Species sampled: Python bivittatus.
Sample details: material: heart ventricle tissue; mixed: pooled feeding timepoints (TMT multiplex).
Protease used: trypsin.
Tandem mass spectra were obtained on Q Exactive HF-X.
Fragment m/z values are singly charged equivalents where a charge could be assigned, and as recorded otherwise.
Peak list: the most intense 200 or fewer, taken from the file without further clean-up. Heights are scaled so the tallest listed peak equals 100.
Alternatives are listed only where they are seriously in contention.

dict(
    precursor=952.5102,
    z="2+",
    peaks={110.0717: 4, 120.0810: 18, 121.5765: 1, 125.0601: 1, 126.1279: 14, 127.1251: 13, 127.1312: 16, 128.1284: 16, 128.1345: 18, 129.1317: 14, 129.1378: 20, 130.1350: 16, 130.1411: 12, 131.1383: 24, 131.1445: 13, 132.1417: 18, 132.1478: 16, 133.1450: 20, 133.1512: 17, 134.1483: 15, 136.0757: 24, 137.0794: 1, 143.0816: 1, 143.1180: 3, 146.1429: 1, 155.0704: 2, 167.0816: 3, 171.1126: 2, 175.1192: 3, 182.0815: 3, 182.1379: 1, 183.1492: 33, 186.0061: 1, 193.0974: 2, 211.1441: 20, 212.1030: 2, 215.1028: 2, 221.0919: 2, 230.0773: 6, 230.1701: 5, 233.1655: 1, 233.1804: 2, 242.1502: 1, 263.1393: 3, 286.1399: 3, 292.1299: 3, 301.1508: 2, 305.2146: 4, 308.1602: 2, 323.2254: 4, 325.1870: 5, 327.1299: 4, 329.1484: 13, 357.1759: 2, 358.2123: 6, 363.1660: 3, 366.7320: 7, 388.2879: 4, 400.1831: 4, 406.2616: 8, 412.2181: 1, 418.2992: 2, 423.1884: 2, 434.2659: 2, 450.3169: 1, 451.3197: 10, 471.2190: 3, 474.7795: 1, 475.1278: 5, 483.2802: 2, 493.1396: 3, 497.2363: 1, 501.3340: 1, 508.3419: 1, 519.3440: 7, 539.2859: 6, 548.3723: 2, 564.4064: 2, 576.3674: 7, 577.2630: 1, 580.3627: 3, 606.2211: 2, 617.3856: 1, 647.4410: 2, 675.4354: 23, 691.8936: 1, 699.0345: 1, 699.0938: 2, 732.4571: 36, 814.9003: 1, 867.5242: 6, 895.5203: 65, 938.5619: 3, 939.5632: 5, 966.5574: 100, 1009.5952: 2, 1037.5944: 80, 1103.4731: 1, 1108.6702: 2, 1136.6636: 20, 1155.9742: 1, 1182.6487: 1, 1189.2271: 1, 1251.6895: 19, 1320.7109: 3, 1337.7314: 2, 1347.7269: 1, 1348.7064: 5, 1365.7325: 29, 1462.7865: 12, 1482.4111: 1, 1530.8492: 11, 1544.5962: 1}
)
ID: (+304.21)-TLGVGYAAVDNPIFY (0.99)
Chemical formula: C84[13C]7H135N17[15N]2O25
Theoretical neutral mass: 1903.0052 Da
Error: +0.3 ppm
Matched intensity: 88%
Bond coverage: 14 of 14
Organism: Python bivittatus
Termini: one end was not made by the enzyme
Residues whose order the peaks leave open: none
Marked peaks: 120.0810 = imm(F), 126.1279 = reporter ion, 127.1251 = reporter ion, 127.1312 = reporter ion, 128.1284 = reporter ion, 128.1345 = reporter ion, 129.1317 = reporter ion, 129.1378 = reporter ion, 130.1350 = reporter ion, 130.1411 = reporter ion, 131.1383 = reporter ion, 131.1445 = reporter ion, 132.1417 = reporter ion, 132.1478 = reporter ion, 133.1450 = reporter ion, 133.1512 = reporter ion, 134.1483 = reporter ion, 136.0757 = imm(Y), 137.0794 = imm(Y)+i, 143.0816 = AA internal, 143.1180 = LG-CO internal, 171.1126 = LG internal, 182.0815 = y1, 183.1492 = PI-CO internal, 193.0974 = GY-CO internal, 211.1441 = PI internal, 212.1030 = NP internal, 215.1028 = VD internal, 221.0919 = GY internal, 230.0773 = DN internal, 242.1502 = AAV internal, 286.1399 = AVD internal, 292.1299 = GYA internal, 305.2146 = cleaved tag, 325.1870 = NPI internal, 327.1299 = DNP internal, 329.1484 = y2, 357.1759 = AAVD internal, 358.2123 = PIF internal, 363.1660 = GYAA internal, 400.1831 = AVDN internal, 406.2616 = b1, 501.3340 = b2-H2O, 519.3440 = b2, 539.2859 = y4, 548.3723 = a3, 576.3674 = b3, 647.4410 = a4, 675.4354 = b4, 732.4571 = b5, 867.5242 = a6, 895.5203 = b6, 938.5619 = a7, 966.5574 = b7, 1009.5952 = a8, 1037.5944 = b8, 1108.6702 = a9, 1136.6636 = b9, 1251.6895 = b10, 1337.7314 = a11, 1347.7269 = b11-H2O, 1348.7064 = b11-NH3, 1365.7325 = b11, 1462.7865 = b12